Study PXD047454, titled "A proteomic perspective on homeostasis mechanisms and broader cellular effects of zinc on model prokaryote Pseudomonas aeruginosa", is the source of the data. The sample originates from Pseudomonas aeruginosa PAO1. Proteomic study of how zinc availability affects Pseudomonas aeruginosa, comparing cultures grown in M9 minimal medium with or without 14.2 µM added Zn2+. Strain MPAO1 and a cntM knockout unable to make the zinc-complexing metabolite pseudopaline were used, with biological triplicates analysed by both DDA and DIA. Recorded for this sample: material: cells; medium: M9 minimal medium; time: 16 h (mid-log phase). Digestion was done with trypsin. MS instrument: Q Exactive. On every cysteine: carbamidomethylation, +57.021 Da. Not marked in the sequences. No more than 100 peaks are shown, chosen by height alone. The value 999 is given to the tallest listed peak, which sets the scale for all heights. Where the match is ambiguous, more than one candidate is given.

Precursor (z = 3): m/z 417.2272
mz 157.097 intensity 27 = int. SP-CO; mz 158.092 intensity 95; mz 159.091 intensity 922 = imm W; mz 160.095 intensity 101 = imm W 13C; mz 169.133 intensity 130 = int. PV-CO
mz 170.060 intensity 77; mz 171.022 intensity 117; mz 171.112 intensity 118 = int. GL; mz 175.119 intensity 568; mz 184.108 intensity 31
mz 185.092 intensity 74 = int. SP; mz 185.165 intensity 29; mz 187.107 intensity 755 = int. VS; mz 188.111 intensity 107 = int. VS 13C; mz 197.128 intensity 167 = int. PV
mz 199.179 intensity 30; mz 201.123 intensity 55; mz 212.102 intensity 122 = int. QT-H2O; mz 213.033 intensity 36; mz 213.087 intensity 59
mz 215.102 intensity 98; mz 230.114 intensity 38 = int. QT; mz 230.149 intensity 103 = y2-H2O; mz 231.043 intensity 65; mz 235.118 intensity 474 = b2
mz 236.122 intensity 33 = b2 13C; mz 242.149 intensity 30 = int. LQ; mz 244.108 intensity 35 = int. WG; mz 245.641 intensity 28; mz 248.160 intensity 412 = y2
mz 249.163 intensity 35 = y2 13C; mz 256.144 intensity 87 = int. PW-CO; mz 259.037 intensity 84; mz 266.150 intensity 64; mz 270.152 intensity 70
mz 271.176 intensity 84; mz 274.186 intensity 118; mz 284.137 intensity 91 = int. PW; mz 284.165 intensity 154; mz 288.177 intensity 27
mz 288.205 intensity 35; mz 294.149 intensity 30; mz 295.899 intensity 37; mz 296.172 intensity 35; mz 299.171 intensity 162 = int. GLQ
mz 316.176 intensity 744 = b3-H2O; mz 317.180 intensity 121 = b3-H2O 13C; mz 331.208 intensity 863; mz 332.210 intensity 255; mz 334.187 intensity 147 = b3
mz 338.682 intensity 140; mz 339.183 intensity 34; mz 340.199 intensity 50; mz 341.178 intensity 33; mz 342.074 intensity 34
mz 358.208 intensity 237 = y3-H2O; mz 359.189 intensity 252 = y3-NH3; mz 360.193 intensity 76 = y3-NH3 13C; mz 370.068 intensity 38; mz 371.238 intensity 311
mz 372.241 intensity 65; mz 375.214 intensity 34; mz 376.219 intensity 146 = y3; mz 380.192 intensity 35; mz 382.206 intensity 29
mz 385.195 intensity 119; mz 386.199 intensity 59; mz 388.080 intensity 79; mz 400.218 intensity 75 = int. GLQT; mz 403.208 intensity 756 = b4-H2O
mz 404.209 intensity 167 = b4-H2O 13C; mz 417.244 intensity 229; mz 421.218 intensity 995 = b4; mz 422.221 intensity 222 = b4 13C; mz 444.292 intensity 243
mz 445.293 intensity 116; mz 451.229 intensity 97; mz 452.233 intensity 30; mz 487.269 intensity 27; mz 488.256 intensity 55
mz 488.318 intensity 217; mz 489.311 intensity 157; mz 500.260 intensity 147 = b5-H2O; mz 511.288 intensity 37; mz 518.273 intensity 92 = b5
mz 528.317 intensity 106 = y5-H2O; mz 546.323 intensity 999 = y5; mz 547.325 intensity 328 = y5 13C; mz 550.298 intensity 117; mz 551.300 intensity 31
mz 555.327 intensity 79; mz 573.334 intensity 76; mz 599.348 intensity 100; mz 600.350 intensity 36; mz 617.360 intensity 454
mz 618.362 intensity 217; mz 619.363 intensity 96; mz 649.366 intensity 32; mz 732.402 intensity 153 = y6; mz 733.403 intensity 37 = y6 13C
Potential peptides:
1. HPVSPWGLQTK [secure]
Modifications: none; Molecular formula: C58H88N16O15; Theoretical neutral mass: 1248.6615 Da; Matched intensity: 60%; Bonds covered: 7 of 10; Source protein: Large ribosomal subunit protein uL2 (rplB, Q9HWD8); Protein positions: 244-254; Order taken from the database: H1-P2, G7-L8, T10-K11